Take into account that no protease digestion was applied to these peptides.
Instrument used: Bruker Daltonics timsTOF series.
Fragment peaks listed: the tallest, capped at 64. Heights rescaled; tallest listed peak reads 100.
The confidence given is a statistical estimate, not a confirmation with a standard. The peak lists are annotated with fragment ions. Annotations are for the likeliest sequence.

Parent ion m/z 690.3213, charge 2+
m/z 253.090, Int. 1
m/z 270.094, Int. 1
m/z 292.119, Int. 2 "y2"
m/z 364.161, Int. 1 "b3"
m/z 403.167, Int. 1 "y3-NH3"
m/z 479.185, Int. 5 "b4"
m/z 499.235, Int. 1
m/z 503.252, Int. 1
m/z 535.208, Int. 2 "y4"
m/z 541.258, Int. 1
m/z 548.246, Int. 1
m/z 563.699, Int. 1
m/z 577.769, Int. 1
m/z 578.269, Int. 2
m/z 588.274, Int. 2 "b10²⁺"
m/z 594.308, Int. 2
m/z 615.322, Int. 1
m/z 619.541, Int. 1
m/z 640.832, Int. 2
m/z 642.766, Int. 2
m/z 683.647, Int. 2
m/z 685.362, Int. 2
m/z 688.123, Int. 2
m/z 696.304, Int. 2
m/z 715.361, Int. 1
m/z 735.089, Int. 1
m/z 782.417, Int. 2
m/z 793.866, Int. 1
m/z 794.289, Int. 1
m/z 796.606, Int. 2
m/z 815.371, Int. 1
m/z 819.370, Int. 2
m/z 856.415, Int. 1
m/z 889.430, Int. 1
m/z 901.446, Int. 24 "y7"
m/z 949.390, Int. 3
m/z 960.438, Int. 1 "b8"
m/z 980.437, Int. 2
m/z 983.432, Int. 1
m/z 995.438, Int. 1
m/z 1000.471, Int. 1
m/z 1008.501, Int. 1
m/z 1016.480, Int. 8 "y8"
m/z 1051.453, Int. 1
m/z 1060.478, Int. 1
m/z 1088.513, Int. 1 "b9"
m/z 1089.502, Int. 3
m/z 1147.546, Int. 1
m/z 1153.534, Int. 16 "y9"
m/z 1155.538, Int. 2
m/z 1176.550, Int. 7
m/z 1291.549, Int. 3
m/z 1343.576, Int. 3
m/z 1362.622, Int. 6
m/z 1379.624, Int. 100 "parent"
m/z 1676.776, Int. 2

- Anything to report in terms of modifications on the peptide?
  No modification to report.

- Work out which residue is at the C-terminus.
  Tryptophan (W).

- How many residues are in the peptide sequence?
  11 amino acid residues.

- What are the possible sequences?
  {"PEHDPIRDQSW": "very high, 99%"}